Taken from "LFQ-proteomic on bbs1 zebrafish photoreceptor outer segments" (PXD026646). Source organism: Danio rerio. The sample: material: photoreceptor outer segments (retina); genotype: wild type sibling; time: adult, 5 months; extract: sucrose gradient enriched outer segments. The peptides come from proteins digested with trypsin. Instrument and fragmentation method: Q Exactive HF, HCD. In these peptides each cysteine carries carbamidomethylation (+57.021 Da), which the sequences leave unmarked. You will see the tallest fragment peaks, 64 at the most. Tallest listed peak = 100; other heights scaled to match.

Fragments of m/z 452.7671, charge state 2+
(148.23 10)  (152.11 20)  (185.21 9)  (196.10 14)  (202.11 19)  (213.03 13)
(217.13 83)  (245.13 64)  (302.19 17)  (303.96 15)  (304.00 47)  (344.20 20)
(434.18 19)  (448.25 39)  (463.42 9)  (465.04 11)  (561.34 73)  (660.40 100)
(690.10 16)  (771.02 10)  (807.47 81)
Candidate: PFVLSSVR (0.99)
Calculated mass: 903.5178 Da | Mass error: +2.0 ppm | Matched intensity: 67% | Bond coverage: 4 of 7 | Neutral mass: 903.520 Da | Stretches of unproven order: S5-R8
Annotated peaks: y6 (660.40); a2 (217.13); y7 (807.47); y5 (561.34); b2 (245.13); y4 (448.25); b3 (344.20)